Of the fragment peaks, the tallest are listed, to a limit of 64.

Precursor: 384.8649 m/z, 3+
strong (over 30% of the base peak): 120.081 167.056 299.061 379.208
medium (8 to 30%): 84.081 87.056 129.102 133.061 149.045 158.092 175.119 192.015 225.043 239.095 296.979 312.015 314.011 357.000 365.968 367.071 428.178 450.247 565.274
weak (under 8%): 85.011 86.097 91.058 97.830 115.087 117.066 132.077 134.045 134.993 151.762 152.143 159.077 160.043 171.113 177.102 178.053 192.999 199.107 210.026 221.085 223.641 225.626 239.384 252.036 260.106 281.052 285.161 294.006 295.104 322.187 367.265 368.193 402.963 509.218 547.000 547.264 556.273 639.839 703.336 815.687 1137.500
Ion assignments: 84.081 (immonium K-NH3) | 87.056 (immonium N) | 120.081 (immonium F) | 158.092 (y1-NH3) | 175.119 (y1) | 225.626 (y4^2) | 322.187 (y2) | 379.208 (y3) | 428.178 (internal-PTND) | 450.247 (y4) | 547.264 (y5-H2O) | 565.274 (y5) | 703.336 (b6)
Hits:
1) FKPTNDAGFR, 99%
Error: +0.4 ppm; Explained intensity: 29%; Bonds covered: 5 of 9; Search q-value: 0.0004; From protein: Long-chain fatty acid transport protein (SAMN05444388_102519, A0A1M5JH20); Measured neutral mass: 1151.573 Da

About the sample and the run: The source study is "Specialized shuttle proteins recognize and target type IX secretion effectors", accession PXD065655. Organism(s): Flavobacterium johnsoniae. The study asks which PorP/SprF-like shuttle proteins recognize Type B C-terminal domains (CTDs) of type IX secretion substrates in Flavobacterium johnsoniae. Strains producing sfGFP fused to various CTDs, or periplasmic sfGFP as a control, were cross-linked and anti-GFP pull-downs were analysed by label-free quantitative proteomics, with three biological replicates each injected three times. Conditions of this sample: strain: CJ1827 (streptomycin-resistant derivative of ATCC 17061); material: cell lysate; medium: Casitone Yeast Extract (CYE); extract: anti-GFP co-immunoprecipitation after DSSO cross-linking. Digestion enzyme: trypsin. Instrument for these spectra: Q Exactive Plus. The software merged each recognised isotope cluster into one peak at charge 1.